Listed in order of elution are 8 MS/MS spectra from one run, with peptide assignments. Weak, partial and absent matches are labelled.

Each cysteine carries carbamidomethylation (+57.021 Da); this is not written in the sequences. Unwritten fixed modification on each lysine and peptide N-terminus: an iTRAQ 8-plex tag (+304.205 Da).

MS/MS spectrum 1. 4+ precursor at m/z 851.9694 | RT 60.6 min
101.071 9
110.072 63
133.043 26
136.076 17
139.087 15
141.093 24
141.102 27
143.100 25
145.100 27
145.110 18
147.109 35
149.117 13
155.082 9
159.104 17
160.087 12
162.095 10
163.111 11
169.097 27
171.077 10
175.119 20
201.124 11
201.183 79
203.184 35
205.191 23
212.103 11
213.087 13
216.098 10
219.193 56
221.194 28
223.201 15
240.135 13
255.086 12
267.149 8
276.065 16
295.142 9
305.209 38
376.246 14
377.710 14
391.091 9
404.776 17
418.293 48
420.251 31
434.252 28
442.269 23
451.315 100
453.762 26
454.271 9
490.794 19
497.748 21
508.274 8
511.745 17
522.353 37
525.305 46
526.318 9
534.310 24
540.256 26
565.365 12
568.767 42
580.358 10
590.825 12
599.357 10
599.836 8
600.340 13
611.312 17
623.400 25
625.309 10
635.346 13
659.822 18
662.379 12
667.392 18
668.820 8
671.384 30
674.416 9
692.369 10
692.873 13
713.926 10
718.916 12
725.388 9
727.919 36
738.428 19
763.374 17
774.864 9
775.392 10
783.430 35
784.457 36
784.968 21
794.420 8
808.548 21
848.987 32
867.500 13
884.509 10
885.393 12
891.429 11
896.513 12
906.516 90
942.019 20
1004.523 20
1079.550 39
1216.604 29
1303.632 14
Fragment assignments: 451.315 y_1 +K | 580.358 y_2 +E | 667.392 y_3 +S | 738.428 y_4 +A | 906.516 y_6 +PA | 453.762 y_6^2 | 376.246 b_1 +A | 808.548 b_2 +K | 404.776 b_2^2 | 599.357 b_5^2 +PYE | 671.384 b_7^2 +GS | 727.919 b_8^2 +I | 784.457 b_9^2 +L | 848.987 b_10^2 +E | 884.509 b_11^2 +A | 942.019 b_12^2 +D | 1079.550 b_14^2 +CD | 526.318 b_4-NH3^2 | 662.379 b_7-H2O^2 | 718.916 b_8-H2O^2 | 240.135 int PAA | 391.091 int DCD | 133.043 imm(C(cam)) | 136.076 imm(Y) | 305.209 whole tag
Assignment: AKPYEGSILEADCDILIPAASEK as its M+2 isotope
Certainty: 0.99
PTMs: only the fixed ones
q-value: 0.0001
Order not shown by the fragments: P3-E5, G6-S7, C13-D14, P18-A19

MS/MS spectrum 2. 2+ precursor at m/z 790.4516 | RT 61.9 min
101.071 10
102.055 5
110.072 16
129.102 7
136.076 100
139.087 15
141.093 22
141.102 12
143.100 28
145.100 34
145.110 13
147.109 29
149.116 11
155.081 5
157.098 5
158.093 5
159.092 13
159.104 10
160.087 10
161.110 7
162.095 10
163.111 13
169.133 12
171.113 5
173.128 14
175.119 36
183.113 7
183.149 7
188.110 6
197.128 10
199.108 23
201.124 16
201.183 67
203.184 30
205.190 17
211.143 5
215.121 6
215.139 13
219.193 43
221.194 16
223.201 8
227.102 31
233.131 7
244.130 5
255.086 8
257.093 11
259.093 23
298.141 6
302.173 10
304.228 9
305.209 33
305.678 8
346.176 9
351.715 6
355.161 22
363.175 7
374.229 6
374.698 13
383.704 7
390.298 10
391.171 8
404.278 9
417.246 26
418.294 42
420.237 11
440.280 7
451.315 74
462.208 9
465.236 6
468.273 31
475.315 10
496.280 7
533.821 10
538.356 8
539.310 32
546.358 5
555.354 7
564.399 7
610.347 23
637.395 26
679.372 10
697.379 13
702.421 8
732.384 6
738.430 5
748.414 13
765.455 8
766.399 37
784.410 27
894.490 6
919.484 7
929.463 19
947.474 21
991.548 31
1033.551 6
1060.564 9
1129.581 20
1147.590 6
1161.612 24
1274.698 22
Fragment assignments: 175.119 y_1 +R | 417.246 y_3 +IE | 732.384 y_6 +LSD | 1033.551 y_9 +STL | 1161.612 y_11 +GA | 418.294 b_1 +I | 475.315 b_2 +G | 546.358 b_3 +A | 158.093 y_1-NH3 | 390.298 a_1 | 102.055 imm(E)
Assignment: IGASTLLSDIER as its M+1 isotope
Certainty: 0.65
Also possible: other (confidence 0.35)

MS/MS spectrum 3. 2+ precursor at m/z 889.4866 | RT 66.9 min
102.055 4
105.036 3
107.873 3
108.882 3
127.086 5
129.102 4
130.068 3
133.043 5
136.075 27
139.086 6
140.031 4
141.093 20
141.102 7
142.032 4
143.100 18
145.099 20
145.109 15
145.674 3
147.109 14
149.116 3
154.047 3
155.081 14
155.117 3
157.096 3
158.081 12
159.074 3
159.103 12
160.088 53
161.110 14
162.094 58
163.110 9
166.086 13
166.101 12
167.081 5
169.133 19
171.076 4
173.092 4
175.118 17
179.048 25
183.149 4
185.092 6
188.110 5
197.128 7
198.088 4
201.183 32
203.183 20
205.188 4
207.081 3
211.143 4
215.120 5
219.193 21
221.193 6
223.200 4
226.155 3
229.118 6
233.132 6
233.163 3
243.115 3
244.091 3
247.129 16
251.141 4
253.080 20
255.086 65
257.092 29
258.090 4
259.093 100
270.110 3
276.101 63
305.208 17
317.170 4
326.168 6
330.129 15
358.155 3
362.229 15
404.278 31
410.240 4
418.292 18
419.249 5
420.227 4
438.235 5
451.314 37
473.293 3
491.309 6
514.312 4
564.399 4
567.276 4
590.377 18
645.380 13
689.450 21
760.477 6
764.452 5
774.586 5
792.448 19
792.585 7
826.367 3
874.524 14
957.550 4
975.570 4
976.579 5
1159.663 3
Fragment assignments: 166.086 y_1 +F | 404.278 b_1 +V | 491.309 b_2 +S | 590.377 b_3 +V | 689.450 b_4 +V | 760.477 b_5 +A | 874.524 b_6 +N | 975.570 b_7 +T | 1159.663 b_9 +PS | 473.293 b_2-H2O | 957.550 b_7-H2O | 102.055 imm(E) | 305.208 whole tag
Assignment: VSVVANTPSGPVEAF
Certainty: 0.75
Also possible: other (confidence 0.25)

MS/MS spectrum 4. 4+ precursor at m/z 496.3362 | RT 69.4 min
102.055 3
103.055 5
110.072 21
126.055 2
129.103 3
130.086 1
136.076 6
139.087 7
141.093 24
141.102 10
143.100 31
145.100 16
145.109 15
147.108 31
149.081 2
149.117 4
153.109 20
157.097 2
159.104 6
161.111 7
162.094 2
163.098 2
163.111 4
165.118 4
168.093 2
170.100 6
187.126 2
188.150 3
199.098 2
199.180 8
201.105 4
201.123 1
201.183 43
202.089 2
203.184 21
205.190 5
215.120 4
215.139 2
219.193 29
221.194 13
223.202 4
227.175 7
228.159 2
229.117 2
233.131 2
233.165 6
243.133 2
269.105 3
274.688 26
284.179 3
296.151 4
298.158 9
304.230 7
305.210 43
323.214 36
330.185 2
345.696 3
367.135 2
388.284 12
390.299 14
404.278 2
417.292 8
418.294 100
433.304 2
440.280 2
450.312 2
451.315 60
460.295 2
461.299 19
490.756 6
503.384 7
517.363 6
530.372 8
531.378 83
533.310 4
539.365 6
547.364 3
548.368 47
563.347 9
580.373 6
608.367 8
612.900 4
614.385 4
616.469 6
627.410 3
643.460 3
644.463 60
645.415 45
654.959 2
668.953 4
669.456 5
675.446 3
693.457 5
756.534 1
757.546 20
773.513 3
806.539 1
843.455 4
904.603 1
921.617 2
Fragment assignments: 451.315 y_1 +K | 548.368 y_2 +P | 274.688 y_2^2 | 645.415 y_3 +P | 323.214 y_3^2 | 539.365 y_4^2 +K | 612.900 y_5^2 +F | 418.294 b_1 +I | 531.378 b_2 +L | 644.463 b_3 +L | 757.546 b_4 +L | 904.603 b_5 +F | 668.953 b_6^2 +K | 433.304 y_1-H2O | 627.410 y_3-H2O | 390.299 a_1 | 503.384 a_2 | 616.469 a_3 | 199.180 int LL-CO | 227.175 int LL | 580.373 int FK | 693.457 int LFK | 806.539 int LLFK | 305.210 whole tag | 669.456 b_6^2+i
Assignment: ILLLFKPPK as its M+1 isotope
Certainty: 0.99
PTMs: only the fixed ones
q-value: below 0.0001
Order not shown by the fragments: none

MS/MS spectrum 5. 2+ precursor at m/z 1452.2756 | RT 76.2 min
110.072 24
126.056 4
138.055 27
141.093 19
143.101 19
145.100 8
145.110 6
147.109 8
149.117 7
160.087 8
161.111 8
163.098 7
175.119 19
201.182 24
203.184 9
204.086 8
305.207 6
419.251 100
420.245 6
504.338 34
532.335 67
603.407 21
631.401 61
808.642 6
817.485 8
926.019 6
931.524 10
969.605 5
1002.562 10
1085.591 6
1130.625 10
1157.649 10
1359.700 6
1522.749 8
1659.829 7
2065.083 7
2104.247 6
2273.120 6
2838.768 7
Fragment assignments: 175.119 y_1 +R | 1157.649 y_10 | 1359.700 y_12 +SD | 1522.749 y_13 +Y | 1659.829 y_14 +H | 419.251 b_1 +N | 532.335 b_2 +L | 631.401 b_3 +V | 817.485 b_4 +W | 931.524 b_5 +N | 1002.562 b_6 +A | 1130.625 b_8 +GA | 504.338 a_2 | 603.407 a_3 | 110.072 imm(H)
Assignment: NLVWNAGALHYSDEVEIIQGLTR as its M+1 isotope
Certainty: 0.99
PTMs: only the fixed ones
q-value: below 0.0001
Order not shown by the fragments: G7-A8, S12-D13, E14-T22

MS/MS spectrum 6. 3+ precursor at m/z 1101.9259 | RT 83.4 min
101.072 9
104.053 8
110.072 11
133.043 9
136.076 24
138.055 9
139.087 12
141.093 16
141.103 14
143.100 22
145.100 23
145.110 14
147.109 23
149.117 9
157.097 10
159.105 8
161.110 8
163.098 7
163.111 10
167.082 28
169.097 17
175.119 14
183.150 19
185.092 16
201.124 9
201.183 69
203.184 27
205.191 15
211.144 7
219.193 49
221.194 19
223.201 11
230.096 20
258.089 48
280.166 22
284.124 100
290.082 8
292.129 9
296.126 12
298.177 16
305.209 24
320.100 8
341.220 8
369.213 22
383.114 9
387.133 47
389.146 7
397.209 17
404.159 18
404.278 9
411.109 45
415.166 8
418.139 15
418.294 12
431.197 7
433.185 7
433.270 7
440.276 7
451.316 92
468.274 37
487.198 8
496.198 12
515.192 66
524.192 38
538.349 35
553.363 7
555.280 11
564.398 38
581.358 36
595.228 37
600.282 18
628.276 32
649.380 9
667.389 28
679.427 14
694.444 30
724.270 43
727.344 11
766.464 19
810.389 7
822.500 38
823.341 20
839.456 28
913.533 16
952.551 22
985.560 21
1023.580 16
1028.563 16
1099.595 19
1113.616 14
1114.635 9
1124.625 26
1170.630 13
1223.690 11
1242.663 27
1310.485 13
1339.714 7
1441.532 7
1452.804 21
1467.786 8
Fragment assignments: 451.316 y_1 +K | 564.398 y_2 +I | 679.427 y_3 +D | 839.456 y_4 +C | 952.551 y_5 +L | 1023.580 y_6 +A | 1124.625 y_7 +T | 1223.690 y_8 +V | 468.274 b_1 +Y | 581.358 b_2 +L | 694.444 b_3 +L | 822.500 b_4 +Q | 985.560 b_5 +Y | 1113.616 b_6 +Q | 1242.663 b_7 +E | 1339.714 b_8 +P | 1452.804 b_9 +I | 440.276 a_1 | 553.363 a_2 | 341.220 int QLV | 387.133 int PCE | 389.146 int LCD | 418.139 int CEQ | 515.192 int PCEQ | 628.276 int PCEQL | 727.344 int PCEQLV | 101.072 imm(Q) | 133.043 imm(C(cam)) | 136.076 imm(Y) | 305.209 whole tag
Assignment: YLLQYQEPIPCEQLVTALCDIK as its M+1 isotope
Certainty: 0.98
PTMs: only the fixed ones
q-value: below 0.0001
Order not shown by the fragments: P10-L14

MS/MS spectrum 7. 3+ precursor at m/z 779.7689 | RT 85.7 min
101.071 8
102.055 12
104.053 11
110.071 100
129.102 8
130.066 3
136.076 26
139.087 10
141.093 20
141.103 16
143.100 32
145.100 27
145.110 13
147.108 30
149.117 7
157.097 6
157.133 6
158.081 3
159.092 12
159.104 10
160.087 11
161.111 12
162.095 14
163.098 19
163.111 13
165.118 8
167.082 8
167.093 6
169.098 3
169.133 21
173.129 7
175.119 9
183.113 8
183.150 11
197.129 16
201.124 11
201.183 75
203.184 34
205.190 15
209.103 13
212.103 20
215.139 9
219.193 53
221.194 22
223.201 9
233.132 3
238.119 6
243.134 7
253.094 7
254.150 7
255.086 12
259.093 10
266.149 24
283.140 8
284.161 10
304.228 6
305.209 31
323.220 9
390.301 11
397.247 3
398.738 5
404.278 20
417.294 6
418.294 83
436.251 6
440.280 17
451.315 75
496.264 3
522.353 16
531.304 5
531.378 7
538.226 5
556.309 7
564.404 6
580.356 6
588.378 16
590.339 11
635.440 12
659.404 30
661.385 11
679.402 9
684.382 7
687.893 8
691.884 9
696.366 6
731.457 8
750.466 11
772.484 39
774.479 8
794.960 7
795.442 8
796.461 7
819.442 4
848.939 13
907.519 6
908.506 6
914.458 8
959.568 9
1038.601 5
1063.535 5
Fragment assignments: 451.315 y_1 +K | 522.353 y_2 +A | 635.440 y_3 +I | 750.466 y_4 +D | 418.294 b_1 +L | 531.378 b_2 +L | 731.457 b_4 +EA | 959.568 b_6 +LD | 390.301 a_1 | 102.055 imm(E) | 104.053 imm(M) | 110.071 imm(H) | 305.209 whole tag
Assignment: LLEALDEM[+15.9949]LTHDIAK as its M+1 isotope
Certainty: 0.95
Also possible: LLEALDEMLTH[+15.9949]DIAK as its M+1 isotope (confidence 0.05)
PTMs: oxidation on M8
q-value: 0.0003
Order not shown by the fragments: E3-A4, L5-D6, E7-H11

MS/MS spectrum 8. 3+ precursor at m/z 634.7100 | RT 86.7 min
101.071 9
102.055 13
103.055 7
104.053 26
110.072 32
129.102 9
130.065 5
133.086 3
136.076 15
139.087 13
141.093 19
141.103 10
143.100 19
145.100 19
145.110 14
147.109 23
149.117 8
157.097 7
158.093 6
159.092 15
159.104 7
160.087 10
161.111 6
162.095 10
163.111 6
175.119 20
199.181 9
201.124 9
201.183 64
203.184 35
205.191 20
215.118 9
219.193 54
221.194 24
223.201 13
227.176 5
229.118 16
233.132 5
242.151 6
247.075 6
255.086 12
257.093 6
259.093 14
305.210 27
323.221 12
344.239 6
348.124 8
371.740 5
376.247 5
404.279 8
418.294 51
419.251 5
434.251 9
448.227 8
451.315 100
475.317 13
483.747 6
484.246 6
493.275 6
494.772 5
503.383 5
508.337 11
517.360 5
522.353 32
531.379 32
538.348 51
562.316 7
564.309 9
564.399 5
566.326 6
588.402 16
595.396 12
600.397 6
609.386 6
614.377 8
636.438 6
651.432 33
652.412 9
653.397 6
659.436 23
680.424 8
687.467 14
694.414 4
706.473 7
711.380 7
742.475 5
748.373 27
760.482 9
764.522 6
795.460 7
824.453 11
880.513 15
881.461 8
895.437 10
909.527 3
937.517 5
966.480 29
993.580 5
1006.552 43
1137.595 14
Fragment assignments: 451.315 y_1 +K | 538.348 y_2 +S | 651.432 y_3 +I | 764.522 y_4 +I | 418.294 b_1 +L | 531.379 b_2 +L | 659.436 b_3 +Q | 760.482 b_4 +T | 1006.552 b_6 +MD | 1137.595 b_7 +M | 562.316 y_7-H2O^2 | 742.475 b_4-H2O | 503.383 a_2 | 348.124 int TMD | 101.071 imm(Q) | 104.053 imm(M) | 305.210 whole tag
Assignment: LLQTMDMIISK as its M+1 isotope
Certainty: 0.99
PTMs: only the fixed ones
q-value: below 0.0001
Order not shown by the fragments: M5-D6

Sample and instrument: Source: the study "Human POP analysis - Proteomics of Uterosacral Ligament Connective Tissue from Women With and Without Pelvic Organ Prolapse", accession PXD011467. The material is from Homo sapiens. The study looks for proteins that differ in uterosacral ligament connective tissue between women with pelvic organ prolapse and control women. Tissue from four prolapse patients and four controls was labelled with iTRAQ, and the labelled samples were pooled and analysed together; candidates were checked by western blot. The sample: material: uterosacral ligament connective tissue. Protease: trypsin. The experiment used Q Exactive as its mass spectrometer.